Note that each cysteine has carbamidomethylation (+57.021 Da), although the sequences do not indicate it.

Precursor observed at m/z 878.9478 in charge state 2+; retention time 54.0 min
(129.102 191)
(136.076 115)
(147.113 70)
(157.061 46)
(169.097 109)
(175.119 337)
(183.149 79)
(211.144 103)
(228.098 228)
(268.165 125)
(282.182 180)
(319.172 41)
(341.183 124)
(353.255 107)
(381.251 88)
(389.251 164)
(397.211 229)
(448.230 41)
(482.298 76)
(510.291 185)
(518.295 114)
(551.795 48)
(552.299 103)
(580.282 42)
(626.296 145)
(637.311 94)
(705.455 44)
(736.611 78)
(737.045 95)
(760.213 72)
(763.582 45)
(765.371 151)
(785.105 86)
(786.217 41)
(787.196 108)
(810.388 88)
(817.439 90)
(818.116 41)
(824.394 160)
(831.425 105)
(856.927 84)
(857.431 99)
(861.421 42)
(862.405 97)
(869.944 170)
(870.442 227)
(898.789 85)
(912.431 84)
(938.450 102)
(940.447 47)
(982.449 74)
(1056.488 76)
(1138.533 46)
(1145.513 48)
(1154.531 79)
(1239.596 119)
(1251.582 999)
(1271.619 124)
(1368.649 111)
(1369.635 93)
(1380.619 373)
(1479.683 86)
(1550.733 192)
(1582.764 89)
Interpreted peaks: 175.119: y(1) | 389.251: y(3) | 518.295: y(4) | 817.439: y(7) | 551.795: y(9)++ | 157.061: b(1) | 228.098: b(2) | 341.183: b(3) | 940.447: b(8) | 1239.596: b(11) | 1368.649: b(12) | 1582.764: b(14) | 1271.619: y(11)-NH3 | 869.944: prec-H2O++ | 870.442: prec-NH3++
Proposed peptides:
1. [Formyl]-QALQGEREGLEETLR [90%]
Modifications: formylation on the N-terminus
Elemental formula: C72H121N23O28
Precursor error: +3.4 ppm
Bond coverage: 8 of 14
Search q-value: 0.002
Residues the ladder does not order: Q4-E6, R7-E8, G9-E11, T13-L14

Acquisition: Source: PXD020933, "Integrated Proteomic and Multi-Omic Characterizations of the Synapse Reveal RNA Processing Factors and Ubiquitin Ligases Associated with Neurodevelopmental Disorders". The study's record names Homo sapiens and Mus musculus. Sample details: strain: hiPSC-derived induced neurons; material: induced neurons; time: 3 weeks; extract: postsynaptic density fraction. The proteins were cleaved with trypsin. Instrument used: Q Exactive. Fragmentation used: HCD.